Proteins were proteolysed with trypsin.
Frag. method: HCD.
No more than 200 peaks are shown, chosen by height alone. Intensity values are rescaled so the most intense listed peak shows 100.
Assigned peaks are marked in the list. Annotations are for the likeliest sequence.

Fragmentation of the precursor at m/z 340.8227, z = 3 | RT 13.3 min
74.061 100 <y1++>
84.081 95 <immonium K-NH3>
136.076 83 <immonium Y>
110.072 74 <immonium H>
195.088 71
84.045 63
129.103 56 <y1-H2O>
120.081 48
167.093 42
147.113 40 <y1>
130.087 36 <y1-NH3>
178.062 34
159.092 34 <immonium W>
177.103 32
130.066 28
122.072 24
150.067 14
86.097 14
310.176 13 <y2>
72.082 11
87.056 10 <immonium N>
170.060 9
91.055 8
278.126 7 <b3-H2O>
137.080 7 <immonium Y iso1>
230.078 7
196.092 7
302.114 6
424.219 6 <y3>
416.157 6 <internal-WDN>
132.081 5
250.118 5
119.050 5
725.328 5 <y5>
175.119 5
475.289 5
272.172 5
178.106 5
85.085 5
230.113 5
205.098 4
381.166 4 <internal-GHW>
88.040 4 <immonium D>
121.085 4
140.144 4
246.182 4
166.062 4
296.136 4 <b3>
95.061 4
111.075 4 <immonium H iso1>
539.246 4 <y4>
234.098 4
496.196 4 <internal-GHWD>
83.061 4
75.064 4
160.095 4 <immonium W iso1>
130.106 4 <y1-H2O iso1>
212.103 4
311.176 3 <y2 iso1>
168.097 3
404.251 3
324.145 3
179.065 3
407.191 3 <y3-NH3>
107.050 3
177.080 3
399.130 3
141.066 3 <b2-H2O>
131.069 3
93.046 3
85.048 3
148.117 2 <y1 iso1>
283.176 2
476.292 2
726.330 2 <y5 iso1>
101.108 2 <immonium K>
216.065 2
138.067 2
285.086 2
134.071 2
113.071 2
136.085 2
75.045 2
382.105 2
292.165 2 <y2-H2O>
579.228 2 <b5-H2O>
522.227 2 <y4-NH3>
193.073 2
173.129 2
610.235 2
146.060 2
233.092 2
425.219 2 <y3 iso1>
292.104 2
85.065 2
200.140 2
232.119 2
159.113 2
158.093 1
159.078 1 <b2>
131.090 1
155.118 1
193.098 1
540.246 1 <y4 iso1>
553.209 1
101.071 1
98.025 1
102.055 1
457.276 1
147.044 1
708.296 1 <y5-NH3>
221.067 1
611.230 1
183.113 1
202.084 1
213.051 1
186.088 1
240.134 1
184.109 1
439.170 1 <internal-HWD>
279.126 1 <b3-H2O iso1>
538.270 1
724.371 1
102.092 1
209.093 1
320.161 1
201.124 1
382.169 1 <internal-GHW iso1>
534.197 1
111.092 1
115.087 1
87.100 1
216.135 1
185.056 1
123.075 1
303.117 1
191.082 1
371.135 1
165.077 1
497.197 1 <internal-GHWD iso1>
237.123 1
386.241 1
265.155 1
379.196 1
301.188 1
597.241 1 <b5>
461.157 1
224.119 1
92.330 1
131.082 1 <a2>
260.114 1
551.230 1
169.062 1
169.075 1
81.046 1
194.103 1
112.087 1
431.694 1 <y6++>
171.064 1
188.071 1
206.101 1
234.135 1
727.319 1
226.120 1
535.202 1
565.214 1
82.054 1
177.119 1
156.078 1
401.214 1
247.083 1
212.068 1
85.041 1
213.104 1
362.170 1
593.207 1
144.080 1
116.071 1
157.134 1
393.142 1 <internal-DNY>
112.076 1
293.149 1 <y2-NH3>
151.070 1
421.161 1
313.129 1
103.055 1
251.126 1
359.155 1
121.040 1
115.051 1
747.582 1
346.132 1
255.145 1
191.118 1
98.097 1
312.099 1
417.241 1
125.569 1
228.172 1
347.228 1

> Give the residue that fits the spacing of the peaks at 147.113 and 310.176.
Gap of 163.063 observed, consistent with residue mass 163.063 for tyrosine (Y).

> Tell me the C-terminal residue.
K = lysine.

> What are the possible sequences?
TGHWDNYK, probability 99%

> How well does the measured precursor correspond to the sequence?
The calculated m/z is 340.8226, so the error is +0.2 ppm.